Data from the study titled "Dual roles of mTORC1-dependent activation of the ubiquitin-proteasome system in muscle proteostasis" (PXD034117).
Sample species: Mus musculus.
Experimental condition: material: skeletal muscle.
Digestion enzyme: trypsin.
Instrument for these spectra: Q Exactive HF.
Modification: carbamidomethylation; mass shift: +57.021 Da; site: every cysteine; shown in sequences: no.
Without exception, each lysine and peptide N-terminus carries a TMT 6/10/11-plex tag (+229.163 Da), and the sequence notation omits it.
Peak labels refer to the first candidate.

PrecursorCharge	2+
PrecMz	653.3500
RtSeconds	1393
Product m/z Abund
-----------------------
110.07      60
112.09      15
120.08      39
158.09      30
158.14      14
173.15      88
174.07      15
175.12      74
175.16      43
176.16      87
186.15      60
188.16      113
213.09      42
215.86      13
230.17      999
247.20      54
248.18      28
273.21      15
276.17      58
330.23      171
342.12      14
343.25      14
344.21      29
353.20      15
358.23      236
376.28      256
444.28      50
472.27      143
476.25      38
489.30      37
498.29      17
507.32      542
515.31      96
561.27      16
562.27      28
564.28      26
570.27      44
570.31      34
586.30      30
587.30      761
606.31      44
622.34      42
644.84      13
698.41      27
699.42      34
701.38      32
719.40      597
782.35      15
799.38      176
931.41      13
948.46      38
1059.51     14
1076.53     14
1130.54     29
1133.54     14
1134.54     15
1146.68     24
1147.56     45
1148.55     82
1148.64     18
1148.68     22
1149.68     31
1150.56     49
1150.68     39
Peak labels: whole tag 230.17 | b(3) 587.30 | y(4) 719.40 | y(2) 507.32 | y(1) 376.28 | b(1) 358.23 | b(5) 799.38 | a(1) 330.23 | b(2) 472.27 | a(2) 444.28 | b(3)-NH3 570.27 | DP internal 213.09 | y(3) 622.34 | y(4)-H2O 701.38 | b(5)-NH3 782.35 | precursor-NH3++ 644.84
ID: QNDPDMK
How sure: 0.99
Modified residues: only the fixed ones; Chemical formula: C49[13C]8H94N12[15N]2O18S; Cleavages seen: 6 of 6; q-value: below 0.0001; Species: Mus musculus; Precursor neutral mass: 1304.685 Da; Stretches of unproven order: none